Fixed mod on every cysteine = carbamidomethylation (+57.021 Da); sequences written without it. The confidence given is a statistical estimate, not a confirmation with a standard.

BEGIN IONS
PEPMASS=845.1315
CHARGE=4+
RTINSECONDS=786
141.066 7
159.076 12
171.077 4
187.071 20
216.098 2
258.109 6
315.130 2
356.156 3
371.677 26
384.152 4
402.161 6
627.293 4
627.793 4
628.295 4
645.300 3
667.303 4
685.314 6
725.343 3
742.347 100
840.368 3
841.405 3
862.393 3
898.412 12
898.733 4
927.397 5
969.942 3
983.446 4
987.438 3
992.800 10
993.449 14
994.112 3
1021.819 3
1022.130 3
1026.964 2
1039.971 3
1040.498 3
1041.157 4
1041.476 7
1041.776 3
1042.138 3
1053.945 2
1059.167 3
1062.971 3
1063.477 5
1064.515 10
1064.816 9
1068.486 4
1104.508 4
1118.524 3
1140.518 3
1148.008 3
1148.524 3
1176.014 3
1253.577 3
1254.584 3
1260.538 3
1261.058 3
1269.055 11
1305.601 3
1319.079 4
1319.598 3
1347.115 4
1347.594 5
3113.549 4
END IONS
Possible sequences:
1) GEAGSP[+15.9949]GIP[+15.9949]GPKGEDGKDGSP[+15.9949]GEP[+15.9949]GANGVPGNP[+15.9949]GER - 30%
Ions assigned: 159.076 a2 | 171.077 int(P[+15.9949]G) | 187.071 b2 | 216.098 int(AGS) | 258.109 b3 | 315.130 b4 | 356.156 int(P[+15.9949]GAN) | 371.677 y7^2+ | 384.152 b5-18 | 402.161 b5 | 627.293 y13^2+ | 627.793 y13^2+ isotope | 628.295 y13^2+ 2nd isotope | 645.300 y6 | 667.303 b8-18 | 685.314 b8 | 742.347 y7 | 840.368 y18-17^2+ | 841.405 y8 | 898.412 y28^3+ | 969.942 b21^2+ | 992.800 y31^3+ | 1021.819 y32^3+ | 1053.945 b23-18^2+ | 1062.971 b23^2+ | 1063.477 b23^2+ isotope | 1068.486 b35^3+ | 1140.518 y12 | 1148.008 b25^2+ | 1253.577 y13 | 1254.584 y13 isotope | 1260.538 b28-17^2+ | 1269.055 b28^2+ | 1347.115 y28^2+

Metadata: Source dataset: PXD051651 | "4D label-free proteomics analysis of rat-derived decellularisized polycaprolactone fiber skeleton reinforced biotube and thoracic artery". The sample material stems from Rattus norvegicus. The sample: material: decellularized polycaprolactone fiber reinforced biotube. The proteins had been digested by trypsin. MS2 spectra: HCD, acquired on Orbitrap Fusion.